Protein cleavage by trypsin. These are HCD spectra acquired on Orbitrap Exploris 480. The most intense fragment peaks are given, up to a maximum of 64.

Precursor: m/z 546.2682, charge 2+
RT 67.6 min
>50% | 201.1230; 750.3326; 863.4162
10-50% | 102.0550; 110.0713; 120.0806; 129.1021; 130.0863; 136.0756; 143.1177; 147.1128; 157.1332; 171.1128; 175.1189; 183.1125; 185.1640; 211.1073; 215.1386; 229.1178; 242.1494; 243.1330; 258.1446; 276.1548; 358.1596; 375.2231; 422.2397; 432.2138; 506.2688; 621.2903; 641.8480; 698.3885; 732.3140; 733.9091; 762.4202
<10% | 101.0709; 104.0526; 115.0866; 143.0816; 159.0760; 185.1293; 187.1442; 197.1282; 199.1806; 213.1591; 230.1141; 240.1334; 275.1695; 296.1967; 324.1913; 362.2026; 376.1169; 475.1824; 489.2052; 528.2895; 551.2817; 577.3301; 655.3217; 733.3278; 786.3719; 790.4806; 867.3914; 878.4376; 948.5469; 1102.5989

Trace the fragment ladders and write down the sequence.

Neutral mass 1090.522 Da (precursor m/z 546.2682, 2+).

y ions: C-terminus first, starting mass water plus a proton (19.018):
y1 147.1128: +128.0950 = K
y2 276.1548: +129.0420 = E
y3 375.2231: +99.0683 = V
y4 506.2688: +131.0457 = M
y5 621.2903: +115.0215 = D
y6 750.3326: +129.0423 = E
y7 863.4162: +113.0836 = L/I
Interval from the last y ion to the full peptide (MH+): 228.11 = a gap consistent with D + L/I, or E + V, or M + P

Together the steps give <228.11>LEDMVEK, with each open stretch written as its mass. Leu and Ile weigh the same, so both are written L.

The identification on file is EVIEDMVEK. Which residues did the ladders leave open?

228.11: EV, 228.111 by calculation
The peptide's calculated mass is 1090.522 Da.

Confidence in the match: almost certain
Peak annotations: 750.33: y6; 201.12: a2; 863.42: y7; 621.29: y5; 229.12: b2; 129.10: y1-H2O; 147.11: y1; 276.15: y2; 185.16: internal VI-CO; 243.13: internal IE; 215.14: internal IE-CO; 102.06: a1; 211.11: b2-H2O; 506.27: y4; 432.21: y7++; 375.22: y3; 130.09: y1-NH3; 258.14: y2-H2O; 358.16: internal IED; 324.19: b3-H2O; 475.18: internal EDMV; 104.05: imm M; 213.16: internal VI; 376.12: internal EDM
Probably mixed in: LGAIEVRPIHEFGAK (3+, m/z 546.31): 171.11: b2; 242.15: b3; 275.17: y3; 422.24: y4; 551.28: y5